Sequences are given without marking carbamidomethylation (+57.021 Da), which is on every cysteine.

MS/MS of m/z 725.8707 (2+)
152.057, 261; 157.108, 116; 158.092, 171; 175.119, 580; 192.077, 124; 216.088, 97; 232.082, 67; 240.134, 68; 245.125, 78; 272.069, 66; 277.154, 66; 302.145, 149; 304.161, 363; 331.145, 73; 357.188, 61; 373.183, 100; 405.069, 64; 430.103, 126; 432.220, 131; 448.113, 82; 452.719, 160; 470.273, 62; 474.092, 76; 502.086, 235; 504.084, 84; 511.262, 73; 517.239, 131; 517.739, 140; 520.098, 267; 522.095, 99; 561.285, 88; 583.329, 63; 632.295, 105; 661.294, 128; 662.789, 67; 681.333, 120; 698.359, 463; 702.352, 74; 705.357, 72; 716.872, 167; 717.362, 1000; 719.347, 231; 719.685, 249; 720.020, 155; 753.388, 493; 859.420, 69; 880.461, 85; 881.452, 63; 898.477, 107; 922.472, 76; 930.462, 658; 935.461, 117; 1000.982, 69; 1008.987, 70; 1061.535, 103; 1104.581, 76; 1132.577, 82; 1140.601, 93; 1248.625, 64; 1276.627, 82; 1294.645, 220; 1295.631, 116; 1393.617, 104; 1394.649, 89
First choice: RGIQQDLSYAGSR
Est. probability: 99%
Elemental formula: C60H99N21O21 | Mass error: -3.9 ppm | Intensity explained: 43% | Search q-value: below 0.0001 | Protein: Elongation factor 4 (lepA, Q5LUS0) | Species: Ruegeria pomeroyi | Neutral mass: 1449.727 Da | Order not shown by the fragments: G2-Q5, L7-S8, G11-S12
What each peak is: {"175.119": "y(1)", "753.388": "y(7)", "1294.645": "y(12)", "583.329": "b(5)", "698.359": "b(6)", "898.477": "b(8)", "1061.535": "b(9)", "1132.577": "b(10)", "1276.627": "b(12)", "157.108": "y(1)-H2O", "158.092": "y(1)-NH3", "245.125": "y(2)-NH3", "302.145": "y(3)-NH3", "373.183": "y(4)-NH3", "681.333": "b(6)-NH3", "880.461": "b(8)-H2O", "881.452": "b(8)-NH3", "1104.581": "a(10)", "716.872": "precursor-H2O 2+", "717.362": "precursor-NH3 2+"}
Likely interfering peptide: RAELKEIANDESRPMEER, charge 3, m/z 725.03; its peaks: y(2) 304.161, b(3) 357.188, b(4) 470.273, y(5) 661.294, b(10) 1140.601

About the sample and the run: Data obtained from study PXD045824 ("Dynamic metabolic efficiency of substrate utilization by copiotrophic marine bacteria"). The study's record names Alteromonas macleodii and Ruegeria pomeroyi DSS-3. Experimental condition: strain: DSS-3; material: cells; medium: glucose + acetate. Cleaved with trypsin. Acquisition was done on Orbitrap Fusion.